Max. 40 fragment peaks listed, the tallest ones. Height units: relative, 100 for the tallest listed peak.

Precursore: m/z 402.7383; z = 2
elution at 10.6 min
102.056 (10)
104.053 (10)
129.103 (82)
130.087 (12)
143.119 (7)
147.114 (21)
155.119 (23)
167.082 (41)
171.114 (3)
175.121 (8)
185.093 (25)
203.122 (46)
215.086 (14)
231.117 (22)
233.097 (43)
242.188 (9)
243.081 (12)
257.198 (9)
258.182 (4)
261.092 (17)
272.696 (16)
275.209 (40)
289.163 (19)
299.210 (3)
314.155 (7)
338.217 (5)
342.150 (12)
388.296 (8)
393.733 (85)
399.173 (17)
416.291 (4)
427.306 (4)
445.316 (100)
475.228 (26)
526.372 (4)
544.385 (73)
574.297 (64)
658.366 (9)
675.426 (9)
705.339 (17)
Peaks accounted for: 147.114 is y1, 275.209 is y2, 388.296 is y3, 445.316 is y4, 544.385 is y5, 272.696 is y5^2, 675.426 is y6, 338.217 is y6^2, 261.092 is b2, 658.366 is b6, 129.103 is y1-H2O, 130.087 is y1-NH3, 257.198 is y2-H2O, 258.182 is y2-NH3, 427.306 is y4-H2O, 243.081 is b2-H2O, 342.150 is b3-H2O, 399.173 is b4-H2O, 102.056 is a1, 233.097 is a2, 393.733 is p-H2O^2, 143.119 is internal-GI-CO, 171.114 is internal-GI, 242.188 is internal-IK, 299.210 is internal-GIK, 104.053 is imm M
Interpretation: EMVGIKK, probability 0.99
Mods: none | Calculated mass: 803.4575 Da | Explained intensity: 66% | Cleavages seen: 6 of 6 | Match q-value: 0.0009 | Residues the ladder does not order: none
Likely also present: VMVADGGR/2 at m/z 402.71, with 175.121 is y1, 231.117 is b2, 289.163 is y3, 475.228 is y5, 574.297 is y6, 705.339 is y7

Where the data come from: Conditions of this sample: material: cells; genotype: wild type; treatment: electron donor: methanol; dose: 20 mM; medium: sulfate basal medium with cobalt and vitamin B12; time: mid-exponential phase. Protease: trypsin. Spectra from Orbitrap Exploris 480, fragmentation method HCD.